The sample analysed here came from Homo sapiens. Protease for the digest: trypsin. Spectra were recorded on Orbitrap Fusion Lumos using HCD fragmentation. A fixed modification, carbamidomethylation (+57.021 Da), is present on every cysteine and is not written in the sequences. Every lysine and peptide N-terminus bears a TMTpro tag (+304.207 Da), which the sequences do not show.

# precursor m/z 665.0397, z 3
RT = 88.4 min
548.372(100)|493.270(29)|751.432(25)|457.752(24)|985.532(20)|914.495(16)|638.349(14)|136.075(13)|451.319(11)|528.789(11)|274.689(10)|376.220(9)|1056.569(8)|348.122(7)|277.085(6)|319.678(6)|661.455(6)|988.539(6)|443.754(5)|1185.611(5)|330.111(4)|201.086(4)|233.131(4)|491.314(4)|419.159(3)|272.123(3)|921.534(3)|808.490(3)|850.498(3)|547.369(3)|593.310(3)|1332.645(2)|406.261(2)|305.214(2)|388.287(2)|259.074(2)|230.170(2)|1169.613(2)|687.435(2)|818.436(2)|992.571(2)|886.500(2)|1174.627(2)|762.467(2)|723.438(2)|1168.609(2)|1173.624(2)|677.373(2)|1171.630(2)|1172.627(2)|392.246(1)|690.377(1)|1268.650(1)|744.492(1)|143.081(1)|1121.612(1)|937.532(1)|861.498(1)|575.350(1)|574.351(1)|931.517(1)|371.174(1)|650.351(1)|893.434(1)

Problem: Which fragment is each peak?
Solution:
136.075,imm Y
143.081,internal-AA
201.086,internal-AE
259.074,internal-EM[+15.9949]-H2O
272.123,internal-AAE
274.689,y2++
277.085,internal-EM[+15.9949]
305.214,tag ion
330.111,internal-AEM[+15.9949]-H2O
348.122,internal-AEM[+15.9949]
392.246,b1
419.159,internal-AAEM[+15.9949]
451.319,y1
491.314,b2
548.372,y2
574.351,b3-CH4SO
638.349,b3
661.455,y3
687.435,b4-CH4SO
723.438,a4
744.492,y4-CH4SO
751.432,b4
808.490,y4
850.498,b5-CH4SO
886.500,a5
914.495,b5
921.534,b6-CH4SO
937.532,y5
985.532,b6
992.571,b7-CH4SO
1056.569,b7
1121.612,b8-CH4SO
1185.611,b8
1268.650,b9-CH4SO
1332.645,b9

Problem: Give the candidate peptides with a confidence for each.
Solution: SVM[+15.9949]LYAAEM[+15.9949]IPK
Match probability: 0.99
Runners-up: n/a

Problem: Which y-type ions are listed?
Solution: y1, y2, y3, y4 and y5.

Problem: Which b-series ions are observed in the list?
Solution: b1, b2, b3, b4, b5, b6, b7, b8 and b9.

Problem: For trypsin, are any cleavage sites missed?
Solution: Zero missed sites.